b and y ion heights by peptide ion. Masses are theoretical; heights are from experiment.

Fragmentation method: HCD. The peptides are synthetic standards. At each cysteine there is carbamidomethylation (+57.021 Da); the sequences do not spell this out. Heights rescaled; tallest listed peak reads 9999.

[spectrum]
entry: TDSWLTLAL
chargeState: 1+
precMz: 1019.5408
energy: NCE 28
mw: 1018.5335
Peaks
* [603.2773, 9999] b5
* [817.4091, 8573] b7
* [888.4462, 8080] b8
* [704.3250, 7685] b6
* [490.1932, 7441] b4
* [304.1139, 2707] b3
* [203.1390, 2702] y2

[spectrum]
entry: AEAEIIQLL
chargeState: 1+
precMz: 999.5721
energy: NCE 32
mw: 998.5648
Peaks
* [401.1667, 9999] b4
* [514.2507, 8564] b5
* [201.0870, 4387] b2
* [272.1241, 3242] b3
* [627.3348, 2741] b6
* [755.3934, 1643] b7
* [132.1019, 789] y1
* [868.4775, 788] b8
* [373.2445, 640] y3
* [245.1860, 331] y2
* [486.3286, 199] y4

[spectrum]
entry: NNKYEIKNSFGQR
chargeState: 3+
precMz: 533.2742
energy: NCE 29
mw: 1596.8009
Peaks
* [708.3423, 9999] y6
* [621.3173, 9853] y10(2+)
* [685.3647, 6576] y11(2+)
* [594.2994, 5986] y5
* [475.2643, 5756] y8(2+)
* [507.2674, 4445] y4
* [418.7223, 4382] y7(2+)
* [360.1990, 3755] y3
* [649.2940, 3476] b5
* [762.3781, 2556] b6
* [229.0931, 2419] b2
* [539.7856, 1772] y9(2+)
* [742.3862, 1601] y12(2+)
* [502.7616, 1433] b8(2+)
* [836.4373, 1363] y7
* [175.1190, 1118] y1
* [520.2514, 897] b4
* [354.6748, 828] y6(2+)
* [445.7402, 765] b7(2+)
* [357.1881, 722] b3
* [546.2776, 685] b9(2+)
* [949.5214, 311] y8
* [325.1506, 204] b5(2+)
* [303.1775, 201] y2
* [254.1373, 171] y4(2+)
* [297.6534, 170] y5(2+)
* [619.8118, 156] b10(2+)
* [1078.5640, 145] y9

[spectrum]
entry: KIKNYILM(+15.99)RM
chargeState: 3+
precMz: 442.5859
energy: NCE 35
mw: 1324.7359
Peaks
* [566.2789, 9999] y4
* [453.1948, 3205] y3
* [647.3875, 1272] b5
* [679.3630, 934] y5
* [306.1594, 759] y2
* [242.1863, 691] b2
* [283.6431, 537] y4(2+)
* [484.3242, 524] b4
* [324.1974, 488] b5(2+)
* [542.7857, 401] y8(2+)
* [956.4692, 329] y7
* [370.2813, 309] b3
* [760.4716, 305] b6
* [842.4263, 278] y6
* [380.7394, 227] b6(2+)
* [599.3278, 223] y9(2+)
* [150.0583, 103] y1
* [1020.5911, 52] b8
* [242.6657, 43] b4(2+)
* [185.6443, 38] b3(2+)

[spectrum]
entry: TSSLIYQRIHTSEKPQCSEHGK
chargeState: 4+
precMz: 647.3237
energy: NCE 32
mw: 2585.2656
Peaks
* [695.6692, 9999] y17(3+)
* [800.0693, 9403] y20(3+)
* [643.7933, 9086] y11(2+)
* [733.3639, 9018] y18(3+)
* [942.4098, 5439] y8
* [189.0870, 3811] b2
* [771.0586, 3484] y19(3+)
* [641.3148, 2995] y16(3+)
* [829.0800, 2617] y21(3+)
* [204.1343, 2132] y2
* [341.1932, 2080] y3
* [147.1128, 1791] y1
* [471.7085, 1544] y8(2+)
* [276.1190, 1465] b3
* [694.3171, 1452] y12(2+)
* [717.2985, 1231] y6
* [557.2678, 890] y5
* [389.2031, 841] b4
* [535.7560, 727] y9(2+)

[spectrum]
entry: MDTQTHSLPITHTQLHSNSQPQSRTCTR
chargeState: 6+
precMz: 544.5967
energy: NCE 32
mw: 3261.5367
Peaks
* [503.2484, 9999] y8(2+)
* [711.3311, 5590] y12(2+)
* [634.3063, 3991] y16(3+)
* [713.6751, 3991] y18(3+)
* [667.8151, 3628] y11(2+)
* [679.9926, 3403] y17(3+)
* [783.7208, 3105] y20(3+)
* [610.7936, 3000] y10(2+)
* [779.8606, 1969] y13(2+)
* [247.0747, 1769] b2
* [531.2560, 1487] b14(3+)
* [567.2776, 1449] y9(2+)
* [693.3461, 1338] y5
* [175.1190, 1203] y1
* [520.2428, 1163] y13(3+)
* [900.4319, 1023] y15(2+)
* [836.4026, 999] y14(2+)
* [950.9557, 935] y16(2+)
* [751.3698, 862] y19(3+)
* [537.2449, 854] y4
* [335.8347, 795] y8(3+)
* [506.2318, 770] b9(2+)
* [454.7220, 574] y7(2+)
* [850.4261, 552] y22(3+)
* [821.4154, 409] y21(3+)
* [390.6927, 407] y6(2+)
* [557.9375, 399] y14(3+)
* [1019.4852, 332] y17(2+)
* [269.1261, 190] y4(2+)
* [436.1973, 159] y3

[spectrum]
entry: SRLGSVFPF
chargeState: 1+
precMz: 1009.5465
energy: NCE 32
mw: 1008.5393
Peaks
* [263.1390, 9999] y2
* [410.2074, 8759] y3
* [747.4148, 6923] b7
* [244.1404, 3686] b2
* [600.3464, 3591] b6

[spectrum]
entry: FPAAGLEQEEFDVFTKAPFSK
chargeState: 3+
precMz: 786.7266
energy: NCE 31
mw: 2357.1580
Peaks
* [478.2660, 9999] y4
* [925.5142, 6713] y8
* [778.4457, 5717] y7
* [549.3031, 5493] y5
* [245.1284, 5219] b2
* [316.1656, 3903] b3
* [1057.5256, 3769] y19(2+)
* [1022.0071, 3386] y18(2+)
* [234.1448, 3242] y2
* [986.4885, 3210] y17(2+)
* [1072.4945, 2971] b10
* [677.3981, 2966] y6
* [463.2607, 2541] y8(2+)
* [1139.6095, 2512] y10
* [943.4520, 2383] b9
* [1334.5900, 2068] b12
* [1024.5826, 2051] y9
* [387.2027, 2020] b4
* [686.3508, 2008] b7
* [814.4094, 1926] b8
* [512.7949, 1886] y9(2+)
* [901.4358, 1648] y15(2+)
* [557.3082, 1627] b6
* [1286.6780, 1525] y11
* [147.1128, 1406] y1
* [570.3084, 1218] y10(2+)
* [836.9145, 1150] y14(2+)
* [1106.5334, 1138] b20(2+)
* [643.8426, 1124] y11(2+)
* [1106.0520, 885] y20(2+)
* [381.2133, 865] y3
* [389.7265, 804] y7(2+)
* [1415.7206, 787] y12
* [957.9778, 650] y16(2+)
* [772.8852, 621] y13(2+)
* [444.2242, 467] b5
* [1433.6583, 245] b13
* [708.3639, 236] y12(2+)
* [940.9569, 223] b17(2+)
* [339.2027, 204] y6(2+)
* [1544.7632, 183] y13

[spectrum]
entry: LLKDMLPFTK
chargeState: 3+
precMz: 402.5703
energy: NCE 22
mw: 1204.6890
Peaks
* [492.2816, 9999] y4
* [246.6445, 4377] y4(2+)
* [601.3378, 4030] b5
* [248.1605, 1117] y2
* [546.8098, 978] y9(2+)
* [714.4219, 941] b6
* [395.2289, 938] y3
* [490.2677, 878] y8(2+)
* [301.1725, 561] b5(2+)
* [357.7146, 458] b6(2+)
* [227.1754, 369] b2
* [470.2973, 348] b4
* [851.4332, 247] y7
* [605.3657, 217] y5
* [147.1128, 165] y1
* [303.1865, 77] y5(2+)
* [406.2409, 74] b7(2+)
* [355.2704, 64] b3
* [736.4062, 56] y6
* [235.6523, 15] b4(2+)

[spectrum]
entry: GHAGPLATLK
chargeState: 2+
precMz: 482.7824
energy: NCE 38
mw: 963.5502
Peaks
* [195.0876, 9999] b2
* [147.1128, 4279] y1
* [266.1248, 2646] b3
* [770.4771, 2142] y8
* [361.2445, 1532] y3
* [260.1969, 1202] y2
* [432.2816, 1103] y4
* [699.4399, 1085] y7
* [533.2831, 1045] b6
* [604.3202, 1038] b7
* [323.1462, 904] b4
* [705.3679, 699] b8
* [642.4185, 321] y6
* [454.2716, 296] y9(2+)

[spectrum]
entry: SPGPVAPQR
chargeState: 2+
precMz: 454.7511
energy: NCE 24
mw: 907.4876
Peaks
* [724.4100, 9999] y7
* [411.2350, 9955] y8(2+)
* [362.7086, 6786] y7(2+)
* [334.1979, 6454] y6(2+)
* [471.2674, 6269] y4
* [400.2303, 5854] y3
* [667.3886, 4782] y6
* [185.0921, 3906] b2
* [570.3358, 3054] y5
* [242.1135, 2285] b3
* [509.2718, 847] b6
* [438.2347, 588] b5
* [175.1190, 478] y1
* [734.3832, 255] b8
* [339.1663, 198] b4
* [236.1373, 75] y4(2+)
* [285.6715, 69] y5(2+)

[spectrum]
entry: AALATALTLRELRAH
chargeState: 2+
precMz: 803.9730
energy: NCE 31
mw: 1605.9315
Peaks
* [496.2990, 9999] y4
* [156.0768, 9726] y1
* [690.9197, 9091] b13(2+)
* [256.1656, 6293] b3
* [1111.6470, 5776] b11
* [726.4383, 5297] b14(2+)
* [227.1139, 3479] y2
* [713.4192, 3222] b8
* [327.2027, 2693] b4
* [499.2875, 1893] b6
* [982.6044, 1324] b10
* [590.3515, 1252] y10(2+)
* [428.2504, 1135] b5
* [143.0815, 762] b2